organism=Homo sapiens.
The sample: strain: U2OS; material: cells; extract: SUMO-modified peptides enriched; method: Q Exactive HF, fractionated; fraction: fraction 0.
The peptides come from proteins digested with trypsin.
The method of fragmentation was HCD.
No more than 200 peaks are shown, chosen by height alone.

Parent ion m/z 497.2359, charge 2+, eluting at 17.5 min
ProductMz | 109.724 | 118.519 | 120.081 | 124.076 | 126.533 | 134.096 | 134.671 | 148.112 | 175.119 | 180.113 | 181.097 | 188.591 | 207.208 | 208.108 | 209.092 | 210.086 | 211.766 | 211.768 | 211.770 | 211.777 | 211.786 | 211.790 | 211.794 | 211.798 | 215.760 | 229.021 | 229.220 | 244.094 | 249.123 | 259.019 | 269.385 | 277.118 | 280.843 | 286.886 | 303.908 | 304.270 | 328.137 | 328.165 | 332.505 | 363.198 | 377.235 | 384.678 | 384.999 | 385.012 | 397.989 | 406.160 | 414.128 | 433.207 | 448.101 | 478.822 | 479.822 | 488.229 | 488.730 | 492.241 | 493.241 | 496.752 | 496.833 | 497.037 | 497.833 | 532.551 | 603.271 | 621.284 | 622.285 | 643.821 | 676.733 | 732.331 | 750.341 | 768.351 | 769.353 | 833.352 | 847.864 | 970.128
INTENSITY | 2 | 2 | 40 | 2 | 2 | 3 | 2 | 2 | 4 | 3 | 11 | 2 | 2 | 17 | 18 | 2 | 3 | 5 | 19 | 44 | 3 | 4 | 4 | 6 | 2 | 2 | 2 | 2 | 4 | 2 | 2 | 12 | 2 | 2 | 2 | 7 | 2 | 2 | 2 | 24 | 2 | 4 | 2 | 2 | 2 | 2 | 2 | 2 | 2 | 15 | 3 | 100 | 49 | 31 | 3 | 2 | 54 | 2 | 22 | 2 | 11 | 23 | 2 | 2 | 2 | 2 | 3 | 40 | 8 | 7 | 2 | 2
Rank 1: QPFEESTR
Chance of being right: 99%
Source protein: DNA endonuclease RBBP8 (RBBP8, Q99708)
Observed mass: 992.457 Da
Residues the ladder does not order: S6-T7
Interpreted peaks: immonium F (120.08); y1 (175.12); b2-H2O (208.11); b2-NH3 (209.09); int FE-CO (249.12); int FE (277.12); y3 (363.20); y6²⁺ (384.68); int FEE (406.16); y7²⁺ (433.21); prec-H2O²⁺ (488.23); prec-H2O²⁺ isotope (488.73); y4 (492.24); y4 isotope (493.24); y5-H2O (603.27); y5 (621.28); y5 isotope (622.29); y6-H2O (750.34); y6 (768.35); y6 isotope (769.35)